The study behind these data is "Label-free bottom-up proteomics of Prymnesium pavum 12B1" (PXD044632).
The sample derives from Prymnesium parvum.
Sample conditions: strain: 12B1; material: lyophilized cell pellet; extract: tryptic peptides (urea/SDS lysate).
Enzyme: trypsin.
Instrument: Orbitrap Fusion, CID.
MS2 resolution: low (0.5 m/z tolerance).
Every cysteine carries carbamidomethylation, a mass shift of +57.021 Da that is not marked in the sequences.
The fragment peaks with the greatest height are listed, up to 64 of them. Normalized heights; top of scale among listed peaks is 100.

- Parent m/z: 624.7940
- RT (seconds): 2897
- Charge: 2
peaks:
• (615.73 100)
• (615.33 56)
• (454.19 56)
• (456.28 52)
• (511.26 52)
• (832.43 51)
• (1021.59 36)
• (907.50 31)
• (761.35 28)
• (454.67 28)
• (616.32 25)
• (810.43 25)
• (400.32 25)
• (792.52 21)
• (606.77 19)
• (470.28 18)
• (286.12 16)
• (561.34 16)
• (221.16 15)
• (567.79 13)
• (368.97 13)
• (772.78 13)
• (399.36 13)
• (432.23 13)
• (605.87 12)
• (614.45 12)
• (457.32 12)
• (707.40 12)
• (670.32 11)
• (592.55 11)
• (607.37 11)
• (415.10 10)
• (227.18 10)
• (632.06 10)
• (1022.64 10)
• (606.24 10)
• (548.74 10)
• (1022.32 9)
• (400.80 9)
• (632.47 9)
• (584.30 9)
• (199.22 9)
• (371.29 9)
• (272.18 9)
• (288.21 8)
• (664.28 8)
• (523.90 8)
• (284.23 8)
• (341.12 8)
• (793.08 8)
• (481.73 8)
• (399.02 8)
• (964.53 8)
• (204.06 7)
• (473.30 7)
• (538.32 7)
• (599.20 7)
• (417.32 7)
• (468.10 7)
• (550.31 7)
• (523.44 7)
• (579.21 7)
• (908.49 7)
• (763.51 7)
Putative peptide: MATIAEAEEQR
Reliability: very strong
Calculated monoisotopic mass: 1247.5816 Da; Precursor mass error: -6.5 ppm; Intensity explained: 29%; Bonds covered: 7 of 10; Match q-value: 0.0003; Precursor neutral mass: 1247.573 Da; Stretches of unproven order: M1-A2, E9-R11
Ion assignments:
* 432.23 = y3
* 561.34 = y4
* 632.47 = y5
* 761.35 = y6
* 832.43 = y7
* 473.30 = y8(2+)
* 523.90 = y9(2+)
* 417.32 = b4
* 550.31 = y10-H2O(2+)
* 399.36 = b4-H2O
* 470.28 = b5-H2O
* 599.20 = b6-H2O
* 670.32 = b7-H2O
* 286.12 = b3-H2O or y2-NH3
* 615.73 = precursor-H2O(2+)